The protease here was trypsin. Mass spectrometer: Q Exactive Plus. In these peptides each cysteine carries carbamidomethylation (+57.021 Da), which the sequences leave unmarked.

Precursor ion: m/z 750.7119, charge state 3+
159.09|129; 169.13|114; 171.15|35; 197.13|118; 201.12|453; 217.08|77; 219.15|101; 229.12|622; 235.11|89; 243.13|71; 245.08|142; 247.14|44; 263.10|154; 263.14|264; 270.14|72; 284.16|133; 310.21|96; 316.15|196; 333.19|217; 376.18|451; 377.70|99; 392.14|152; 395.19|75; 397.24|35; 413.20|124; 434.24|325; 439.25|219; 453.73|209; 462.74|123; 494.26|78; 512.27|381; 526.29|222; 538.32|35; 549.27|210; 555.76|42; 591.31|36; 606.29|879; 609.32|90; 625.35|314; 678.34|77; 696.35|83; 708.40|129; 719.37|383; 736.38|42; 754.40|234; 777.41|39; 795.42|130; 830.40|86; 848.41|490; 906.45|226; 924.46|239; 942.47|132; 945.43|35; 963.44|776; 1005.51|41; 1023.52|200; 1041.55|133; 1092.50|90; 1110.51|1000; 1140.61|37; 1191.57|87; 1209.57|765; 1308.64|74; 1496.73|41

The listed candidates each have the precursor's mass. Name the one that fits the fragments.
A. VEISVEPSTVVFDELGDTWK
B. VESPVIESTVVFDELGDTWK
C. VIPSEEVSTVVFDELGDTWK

B. b and y ions matched to peaks: 17 for A, 21 for B and 19 for C.

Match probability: 0.99
Ions assigned: 159.09 imm W, 169.13 PV-CO internal, 197.13 PV internal, 201.12 a2, 217.08 ES internal, 219.15 VF-CO internal, 229.12 b2, 235.11 FD-CO internal, 243.13 IE internal, 245.08 DE internal, 247.14 VF internal, 263.10 FD internal, 284.16 SPV internal, 310.21 PVI internal, 316.15 b3, 333.19 y2, 392.14 FDE internal, 395.19 b4-H2O, 397.24 SPVI internal, 413.20 b4, 434.24 y3, 439.25 PVIE internal, 494.26 b5-H2O, 512.27 b5, 526.29 PVIES internal, 549.27 y4, 555.76 y9++, 606.29 y5, 625.35 b6, 696.35 y12-H2O++, 719.37 y6, 736.38 b7-H2O, 754.40 b7, 830.40 y7-H2O, 848.41 y7, 924.46 b9-H2O, 942.47 b9, 945.43 y8-H2O, 963.44 y8, 1023.52 b10-H2O, 1041.55 b10, 1092.50 y9-H2O, 1110.51 y9, 1140.61 b11, 1191.57 y10-H2O, 1209.57 y10, 1308.64 y11, 1496.73 y13